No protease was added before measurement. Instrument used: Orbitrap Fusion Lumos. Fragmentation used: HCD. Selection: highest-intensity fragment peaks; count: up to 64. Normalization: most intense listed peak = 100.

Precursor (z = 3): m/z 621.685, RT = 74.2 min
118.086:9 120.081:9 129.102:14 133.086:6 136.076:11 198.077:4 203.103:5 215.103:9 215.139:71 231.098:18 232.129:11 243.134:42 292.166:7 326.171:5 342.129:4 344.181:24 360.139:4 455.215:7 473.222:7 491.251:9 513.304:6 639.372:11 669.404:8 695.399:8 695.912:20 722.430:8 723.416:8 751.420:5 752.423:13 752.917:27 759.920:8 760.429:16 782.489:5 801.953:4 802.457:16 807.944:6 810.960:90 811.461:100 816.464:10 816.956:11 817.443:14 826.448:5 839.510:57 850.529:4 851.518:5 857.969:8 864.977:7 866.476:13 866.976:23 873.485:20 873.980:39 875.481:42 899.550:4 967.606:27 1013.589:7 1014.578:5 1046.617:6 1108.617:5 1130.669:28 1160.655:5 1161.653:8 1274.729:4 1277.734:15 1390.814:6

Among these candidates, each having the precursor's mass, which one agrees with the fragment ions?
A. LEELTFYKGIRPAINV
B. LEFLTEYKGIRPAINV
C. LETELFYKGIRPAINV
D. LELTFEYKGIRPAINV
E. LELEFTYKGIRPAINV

(C)
How many b and y ions does each candidate match? 16 for A, 14 for B, 21 for C, 14 for D and 14 for E.

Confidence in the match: almost certain, 99%
Interpreted peaks:
ion	m/z
y1	118.086
y2	232.129
y5	513.304
y6	669.404
y7	782.489
y8	839.510
y9	967.606
y10	1130.669
y11	1277.734
y11++	639.372
y12	1390.814
y12++	695.912
y13++	760.429
y14++	810.960
y15++	875.481
b2	243.134
b3	344.181
b4	473.222
b13++	759.920
b14++	816.464
b15++	873.485
y2-NH3	215.103
y14-H2O++	801.953
y15-H2O++	866.476
b3-H2O	326.171
b4-H2O	455.215
b14-NH3++	807.944
b15-NH3++	864.977
a2	215.139
internal-ET-CO	203.103
internal-ET	231.098
internal-YK	292.166
internal-ETE-H2O	342.129
internal-ETE	360.139
internal-TELF	491.251
immonium F	120.081
immonium Y	136.076
y14++ 13C	811.461
y15-H2O++ 13C	866.976
b15++ 13C	873.980